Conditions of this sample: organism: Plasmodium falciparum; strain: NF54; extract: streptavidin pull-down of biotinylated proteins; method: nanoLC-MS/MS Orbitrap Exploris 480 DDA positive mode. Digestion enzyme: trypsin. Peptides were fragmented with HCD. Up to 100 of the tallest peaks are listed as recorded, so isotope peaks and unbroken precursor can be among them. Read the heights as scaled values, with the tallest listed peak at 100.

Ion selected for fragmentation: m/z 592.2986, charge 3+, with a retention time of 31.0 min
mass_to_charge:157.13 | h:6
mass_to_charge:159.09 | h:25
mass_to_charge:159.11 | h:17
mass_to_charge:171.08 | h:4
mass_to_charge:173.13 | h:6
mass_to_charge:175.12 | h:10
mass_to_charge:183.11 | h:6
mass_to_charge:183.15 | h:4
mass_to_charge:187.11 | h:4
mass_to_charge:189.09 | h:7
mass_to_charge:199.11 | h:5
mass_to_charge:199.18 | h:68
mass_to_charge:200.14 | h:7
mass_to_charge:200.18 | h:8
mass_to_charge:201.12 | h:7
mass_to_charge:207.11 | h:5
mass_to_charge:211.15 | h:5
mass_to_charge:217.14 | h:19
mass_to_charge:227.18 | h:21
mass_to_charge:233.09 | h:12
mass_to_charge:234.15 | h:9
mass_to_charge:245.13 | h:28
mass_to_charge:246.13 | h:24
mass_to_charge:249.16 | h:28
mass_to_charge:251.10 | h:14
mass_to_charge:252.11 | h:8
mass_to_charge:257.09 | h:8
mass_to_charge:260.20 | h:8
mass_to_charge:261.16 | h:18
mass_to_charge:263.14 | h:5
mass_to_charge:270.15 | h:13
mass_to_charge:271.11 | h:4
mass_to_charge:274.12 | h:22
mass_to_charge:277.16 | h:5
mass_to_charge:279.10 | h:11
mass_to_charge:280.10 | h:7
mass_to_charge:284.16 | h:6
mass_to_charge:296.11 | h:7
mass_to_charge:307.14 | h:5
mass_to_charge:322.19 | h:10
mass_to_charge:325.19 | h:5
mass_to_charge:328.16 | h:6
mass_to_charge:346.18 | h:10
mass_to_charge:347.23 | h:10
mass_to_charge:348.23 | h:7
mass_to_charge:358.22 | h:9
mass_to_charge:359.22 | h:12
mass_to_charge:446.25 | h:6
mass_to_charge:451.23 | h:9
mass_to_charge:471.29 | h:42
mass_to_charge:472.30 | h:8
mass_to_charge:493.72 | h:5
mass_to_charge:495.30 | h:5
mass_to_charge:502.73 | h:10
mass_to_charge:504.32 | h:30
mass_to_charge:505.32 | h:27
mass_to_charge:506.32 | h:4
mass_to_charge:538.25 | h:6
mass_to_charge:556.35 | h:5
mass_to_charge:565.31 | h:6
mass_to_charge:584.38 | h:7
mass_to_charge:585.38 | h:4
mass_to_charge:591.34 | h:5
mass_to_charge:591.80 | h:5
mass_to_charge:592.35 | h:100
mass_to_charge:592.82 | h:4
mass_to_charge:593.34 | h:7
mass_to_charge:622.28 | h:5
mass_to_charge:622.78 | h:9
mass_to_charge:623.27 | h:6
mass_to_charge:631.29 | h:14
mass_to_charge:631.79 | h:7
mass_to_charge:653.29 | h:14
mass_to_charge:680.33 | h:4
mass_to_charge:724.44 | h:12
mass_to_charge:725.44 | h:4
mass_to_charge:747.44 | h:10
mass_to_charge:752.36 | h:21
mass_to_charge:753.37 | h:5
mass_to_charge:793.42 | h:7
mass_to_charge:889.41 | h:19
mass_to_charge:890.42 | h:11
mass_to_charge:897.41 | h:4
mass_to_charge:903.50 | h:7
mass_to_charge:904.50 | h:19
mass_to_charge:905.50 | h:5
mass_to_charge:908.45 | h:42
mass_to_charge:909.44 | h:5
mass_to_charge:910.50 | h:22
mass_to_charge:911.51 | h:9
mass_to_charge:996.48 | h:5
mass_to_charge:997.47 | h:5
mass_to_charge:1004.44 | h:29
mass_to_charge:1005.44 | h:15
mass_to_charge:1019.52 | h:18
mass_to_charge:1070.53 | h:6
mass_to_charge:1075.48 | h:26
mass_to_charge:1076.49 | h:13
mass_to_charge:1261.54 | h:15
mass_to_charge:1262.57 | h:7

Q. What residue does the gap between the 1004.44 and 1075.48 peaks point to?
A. A gap of 71.04 fits alanine (A), residue mass 71.04.

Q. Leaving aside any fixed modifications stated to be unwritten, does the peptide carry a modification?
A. Yes. Present: deamidation on N8.

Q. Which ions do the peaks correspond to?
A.
* 175.12 = y1+
* 322.19 = y2+
* 451.23 = y3+
* 653.29 = y5+
* 752.36 = y6+
* 889.41 = y7+
* 1004.44 = y8+
* 502.73 = y8++
* 1075.48 = y9+
* 538.25 = y9++
* 1261.54 = y10+
* 631.29 = y10++
* 227.18 = b2+
* 493.72 = y8-H2O++
* 622.28 = y10-H2O++
* 622.78 = y10-NH3++
* 199.18 = a2+
* 159.09 = Imm-W
* 200.18 = a2+ isotope
* 631.79 = y10++ isotope
* 753.37 = y6+ isotope
* 890.42 = y7+ isotope
* 1005.44 = y8+ isotope
* 1076.49 = y9+ isotope

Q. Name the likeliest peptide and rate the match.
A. ILSTVWAN[Deamidated]HVSDEFR
Confidence: 0.99

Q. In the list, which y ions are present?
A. y1, y2, y3, y5, y6, y7, y8, y9 and y10.

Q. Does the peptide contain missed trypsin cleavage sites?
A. Zero missed sites.